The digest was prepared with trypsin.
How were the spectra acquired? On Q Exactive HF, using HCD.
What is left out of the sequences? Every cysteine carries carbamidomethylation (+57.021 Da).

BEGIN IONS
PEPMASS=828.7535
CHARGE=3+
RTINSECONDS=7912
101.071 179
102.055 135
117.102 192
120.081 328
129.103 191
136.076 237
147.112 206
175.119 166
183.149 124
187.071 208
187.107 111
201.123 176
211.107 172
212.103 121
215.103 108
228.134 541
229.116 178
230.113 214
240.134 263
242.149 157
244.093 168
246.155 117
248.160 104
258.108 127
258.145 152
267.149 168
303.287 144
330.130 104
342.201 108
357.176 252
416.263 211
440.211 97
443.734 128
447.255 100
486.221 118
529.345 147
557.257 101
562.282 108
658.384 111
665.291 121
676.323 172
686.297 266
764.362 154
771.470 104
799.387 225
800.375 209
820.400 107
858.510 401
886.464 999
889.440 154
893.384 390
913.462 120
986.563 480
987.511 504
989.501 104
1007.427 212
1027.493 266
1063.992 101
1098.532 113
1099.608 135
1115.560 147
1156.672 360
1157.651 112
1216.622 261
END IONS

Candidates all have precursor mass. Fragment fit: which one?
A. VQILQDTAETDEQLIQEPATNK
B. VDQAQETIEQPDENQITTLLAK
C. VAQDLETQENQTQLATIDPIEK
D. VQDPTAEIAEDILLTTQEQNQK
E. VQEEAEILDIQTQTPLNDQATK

Answer: E (VQEEAEILDIQTQTPLNDQATK).

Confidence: 99%
Assignments: imm(Q) (101.07) | imm(E) (102.06) | y1-H2O (129.10) | y1 (147.11) | b2-NH3 (211.11) | b2 (228.13) | y2 (248.16) | int(EEA) (330.13) | int(ILD) (342.20) | b3 (357.18) | int(PLND) (440.21) | y8++ (443.73) | y4 (447.26) | b4 (486.22) | b5 (557.26) | y5 (562.28) | y6 (676.32) | b6 (686.30) | b7 (799.39) | y8 (886.46) | y9 (987.51) | b9 (1027.49) | y10-NH3 (1098.53) | y10 (1115.56) | y11 (1216.62)